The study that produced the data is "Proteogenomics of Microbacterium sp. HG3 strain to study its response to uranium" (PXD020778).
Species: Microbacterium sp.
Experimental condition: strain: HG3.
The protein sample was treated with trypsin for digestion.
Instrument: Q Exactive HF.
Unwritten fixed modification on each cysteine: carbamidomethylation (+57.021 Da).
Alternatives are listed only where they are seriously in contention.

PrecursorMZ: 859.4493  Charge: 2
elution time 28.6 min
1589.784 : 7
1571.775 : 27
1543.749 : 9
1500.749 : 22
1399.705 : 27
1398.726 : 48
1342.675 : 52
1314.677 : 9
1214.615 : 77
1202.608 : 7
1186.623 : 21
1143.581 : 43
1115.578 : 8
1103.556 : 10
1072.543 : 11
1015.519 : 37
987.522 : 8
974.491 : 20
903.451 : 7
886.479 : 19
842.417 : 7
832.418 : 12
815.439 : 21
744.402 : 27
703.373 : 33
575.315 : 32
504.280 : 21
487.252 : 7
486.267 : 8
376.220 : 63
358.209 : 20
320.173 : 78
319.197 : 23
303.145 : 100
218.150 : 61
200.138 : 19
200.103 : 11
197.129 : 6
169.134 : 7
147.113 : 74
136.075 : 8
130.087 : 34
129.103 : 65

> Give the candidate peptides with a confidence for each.
YRPVVEAAEGAAQGTAK (confidence 0.99)

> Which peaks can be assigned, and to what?
147.113 y1, 218.150 y2, 319.197 y3, 376.220 y4, 504.280 y5, 575.315 y6, 703.373 y8, 832.418 y9, 903.451 y10, 974.491 y11, 1202.608 y13, 1398.726 y15, 320.173 b2, 744.402 b6, 815.439 b7, 886.479 b8, 1015.519 b9, 1072.543 b10, 1143.581 b11, 1214.615 b12, 1342.675 b13, 1399.705 b14, 1500.749 b15, 1571.775 b16, 129.103 y1-H2O, 130.087 y1-NH3, 200.138 y2-H2O, 358.209 y4-H2O, 486.267 y5-H2O, 487.252 y5-NH3, 303.145 b2-NH3, 987.522 a9, 1115.578 a11, 1186.623 a12, 1314.677 a13, 169.134 internal PV-CO, 197.129 internal PV, 200.103 internal AQ, 136.075 Imm-Y

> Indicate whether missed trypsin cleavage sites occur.
It has none.